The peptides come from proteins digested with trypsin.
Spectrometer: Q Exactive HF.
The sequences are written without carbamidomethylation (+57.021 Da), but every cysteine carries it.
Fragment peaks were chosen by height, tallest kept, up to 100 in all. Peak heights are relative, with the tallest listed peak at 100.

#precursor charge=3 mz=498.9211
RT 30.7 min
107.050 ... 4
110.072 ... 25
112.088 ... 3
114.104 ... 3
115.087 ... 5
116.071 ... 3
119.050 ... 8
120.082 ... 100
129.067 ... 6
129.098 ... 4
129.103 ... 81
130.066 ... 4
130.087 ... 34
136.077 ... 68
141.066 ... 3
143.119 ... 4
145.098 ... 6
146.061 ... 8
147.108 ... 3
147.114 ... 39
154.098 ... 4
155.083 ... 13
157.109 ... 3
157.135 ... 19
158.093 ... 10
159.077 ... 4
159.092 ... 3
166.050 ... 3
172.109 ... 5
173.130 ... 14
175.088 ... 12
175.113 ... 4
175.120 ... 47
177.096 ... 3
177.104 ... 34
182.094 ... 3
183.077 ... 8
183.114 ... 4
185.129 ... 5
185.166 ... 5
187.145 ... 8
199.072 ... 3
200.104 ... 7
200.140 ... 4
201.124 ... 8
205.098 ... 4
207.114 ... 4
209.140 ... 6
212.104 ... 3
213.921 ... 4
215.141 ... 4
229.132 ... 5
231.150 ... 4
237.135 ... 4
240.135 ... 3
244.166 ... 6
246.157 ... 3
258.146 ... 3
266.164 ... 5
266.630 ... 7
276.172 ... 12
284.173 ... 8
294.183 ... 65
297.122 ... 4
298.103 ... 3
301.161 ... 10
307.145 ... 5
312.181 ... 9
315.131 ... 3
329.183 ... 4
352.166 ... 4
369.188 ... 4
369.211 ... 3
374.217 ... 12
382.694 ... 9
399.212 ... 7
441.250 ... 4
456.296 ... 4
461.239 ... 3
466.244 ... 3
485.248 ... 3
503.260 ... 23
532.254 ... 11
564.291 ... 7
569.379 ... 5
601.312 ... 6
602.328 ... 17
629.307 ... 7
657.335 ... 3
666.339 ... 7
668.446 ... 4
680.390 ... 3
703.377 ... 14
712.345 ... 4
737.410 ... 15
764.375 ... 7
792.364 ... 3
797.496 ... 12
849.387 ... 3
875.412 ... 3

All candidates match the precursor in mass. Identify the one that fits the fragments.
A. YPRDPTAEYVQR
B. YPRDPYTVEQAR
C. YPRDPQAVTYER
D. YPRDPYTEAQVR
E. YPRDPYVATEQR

The answer is YPRDPYTVEQAR, option B.

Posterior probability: 99%
Interpreted peaks:
175.120	y1
246.157	y2
374.217	y3
503.260	y4
602.328	y5
703.377	y6
666.339	y11^2
532.254	b4
266.630	b4^2
629.307	b5
792.364	b6
157.109	y1-H2O
158.093	y1-NH3
229.132	y2-NH3
485.248	y4-H2O
657.335	y11-H2O^2
399.212	b3-H2O
875.412	b7-H2O
601.312	a5
764.375	a6
369.188	PRD internal
461.239	PYTV internal
466.244	PRDP internal
112.088	R-NH3 immonium
136.077	Y immonium
Further peaks fit a co-eluting peptide: AKEVLPAIR, 2+, precursor 498.82. Ions: b2 200.140, b3 329.183, y4 456.296, y5 569.379, y6 668.446, y7 797.496